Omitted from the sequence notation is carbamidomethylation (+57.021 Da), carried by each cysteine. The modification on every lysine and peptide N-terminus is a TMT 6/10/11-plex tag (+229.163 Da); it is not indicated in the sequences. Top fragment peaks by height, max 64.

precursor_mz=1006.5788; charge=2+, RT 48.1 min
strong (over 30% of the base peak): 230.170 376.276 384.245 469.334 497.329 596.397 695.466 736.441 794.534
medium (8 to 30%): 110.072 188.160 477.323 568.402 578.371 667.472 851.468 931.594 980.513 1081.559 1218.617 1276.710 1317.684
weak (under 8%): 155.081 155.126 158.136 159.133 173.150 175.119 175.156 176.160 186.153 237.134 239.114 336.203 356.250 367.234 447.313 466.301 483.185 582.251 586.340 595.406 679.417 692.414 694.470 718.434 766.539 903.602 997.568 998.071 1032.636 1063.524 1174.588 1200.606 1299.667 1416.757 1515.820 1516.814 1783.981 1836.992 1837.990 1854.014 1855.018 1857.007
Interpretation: PGLVVVHTEDGTTTK - 99%
Mods: only the fixed ones
Theoretical neutral mass: 2011.1356 Da
Intensity explained: 90%
Bond coverage: 13 of 14
Protein match: ATP synthase F(1) complex subunit delta, mitochondrial (Atp5f1d, Q9D3D9)
Protein positions: 82-96
Species: Mus musculus
Observed mass: 2011.143 Da
Order not shown by the fragments: P1-G2
Assigned peaks:
m/z 230.170: intact tag
m/z 596.397: b4
m/z 497.329: b3
m/z 695.466: b5
m/z 736.441: y5
m/z 794.534: b6
m/z 469.334: a3
m/z 384.245: b2
m/z 376.276: y1
m/z 1081.559: y8
m/z 568.402: a4
m/z 477.323: y2
m/z 1218.617: y9
m/z 578.371: y3
m/z 851.468: y6
m/z 110.072: immonium H
m/z 931.594: b7
m/z 667.472: a5
m/z 980.513: y7
m/z 1317.684: y10
m/z 1276.710: b10
m/z 766.539: a6
m/z 1416.757: y11
m/z 1200.606: y9-H2O
m/z 903.602: a7
m/z 356.250: a2
m/z 679.417: y4
m/z 239.114: HT internal
m/z 998.071: p-NH3++
m/z 718.434: y5-H2O
m/z 483.185: HTED internal
m/z 466.301: b7++
m/z 237.134: VH internal
m/z 1516.814: y12 isotope
m/z 336.203: VVH internal
m/z 1032.636: b8
m/z 997.568: p-H2O++
m/z 1299.667: y10-H2O
m/z 1515.820: y12

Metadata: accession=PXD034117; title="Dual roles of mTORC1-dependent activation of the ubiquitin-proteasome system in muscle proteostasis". This one is from Mus musculus. Sample details: material: skeletal muscle. The protease used was trypsin. Instrument = Q Exactive HF.